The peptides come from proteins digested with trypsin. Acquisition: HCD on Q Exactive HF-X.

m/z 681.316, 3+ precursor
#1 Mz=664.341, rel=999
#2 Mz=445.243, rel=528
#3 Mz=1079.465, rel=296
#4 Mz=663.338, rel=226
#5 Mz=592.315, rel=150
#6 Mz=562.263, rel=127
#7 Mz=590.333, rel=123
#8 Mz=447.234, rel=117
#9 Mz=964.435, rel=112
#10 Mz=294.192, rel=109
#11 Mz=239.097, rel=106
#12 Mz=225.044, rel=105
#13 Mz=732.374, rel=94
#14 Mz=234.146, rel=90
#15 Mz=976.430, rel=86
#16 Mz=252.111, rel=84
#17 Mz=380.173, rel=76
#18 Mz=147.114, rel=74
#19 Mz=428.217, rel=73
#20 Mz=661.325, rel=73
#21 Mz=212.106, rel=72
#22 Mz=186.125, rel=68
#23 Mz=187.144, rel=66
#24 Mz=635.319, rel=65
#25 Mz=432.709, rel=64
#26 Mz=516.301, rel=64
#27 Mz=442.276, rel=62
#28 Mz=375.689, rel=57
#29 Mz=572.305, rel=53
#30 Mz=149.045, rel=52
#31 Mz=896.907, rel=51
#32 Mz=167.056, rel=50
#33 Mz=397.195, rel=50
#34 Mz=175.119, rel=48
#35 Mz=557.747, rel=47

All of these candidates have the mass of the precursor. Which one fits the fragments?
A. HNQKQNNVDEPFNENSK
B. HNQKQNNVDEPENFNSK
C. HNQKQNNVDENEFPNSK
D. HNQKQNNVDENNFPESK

The answer is C, HNQKQNNVDENEFPNSK. The number of matched b and y ions is 8 for A, 8 for B, 10 for C and 8 for D.

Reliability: 99%
Assignments:
  147.114 y1
  234.146 y2
  252.111 b2
  375.689 b6 2+
  380.173 b3
  428.217 y4-NH3
  432.709 b7 2+
  445.243 y4
  592.315 y5
  964.435 y8
  1079.465 y9